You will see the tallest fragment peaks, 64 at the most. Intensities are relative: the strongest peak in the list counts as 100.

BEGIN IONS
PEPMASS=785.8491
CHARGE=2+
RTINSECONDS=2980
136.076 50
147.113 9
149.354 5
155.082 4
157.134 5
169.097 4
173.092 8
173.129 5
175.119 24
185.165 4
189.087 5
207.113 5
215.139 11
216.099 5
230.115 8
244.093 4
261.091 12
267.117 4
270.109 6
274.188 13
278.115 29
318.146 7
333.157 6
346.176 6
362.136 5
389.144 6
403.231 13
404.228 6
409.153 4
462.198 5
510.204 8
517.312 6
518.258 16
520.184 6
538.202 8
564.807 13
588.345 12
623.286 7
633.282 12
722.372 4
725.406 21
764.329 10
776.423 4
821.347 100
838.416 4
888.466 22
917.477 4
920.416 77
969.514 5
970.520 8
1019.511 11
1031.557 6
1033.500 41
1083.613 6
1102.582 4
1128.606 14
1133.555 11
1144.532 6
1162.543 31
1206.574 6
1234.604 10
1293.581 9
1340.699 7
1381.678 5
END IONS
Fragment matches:
175.12	y1 +R
274.19	y2 +V
403.23	y3 +E
518.26	y4 +D
633.28	y5 +D
764.33	y6 +M
821.35	y7 +G
920.42	y8 +V
1033.50	y9 +I
1162.54	y10 +E
1293.58	y11 +M
278.12	b3 +GGY
409.15	b4 +M
538.20	b5 +E
1144.53	y10-H2O
520.18	b5-H2O
510.20	a5
261.09	int ME
136.08	immonium Y
Plausible peptides:
#1 GGYMEIVGMDDEVR (prob. 0.99)
Modified residues: none | Precursor error: +2.1 ppm | Explained intensity: 60% | Cleavages seen: 11 of 13 | Order taken from the database: G1-Y3

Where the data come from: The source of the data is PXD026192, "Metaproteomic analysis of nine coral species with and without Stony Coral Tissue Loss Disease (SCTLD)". The sample: organism: Pseudodiploria clivosa; material: coral nubbin (tissue with skeleton). Digestion enzyme: trypsin. Spectra were acquired on Orbitrap Fusion Lumos.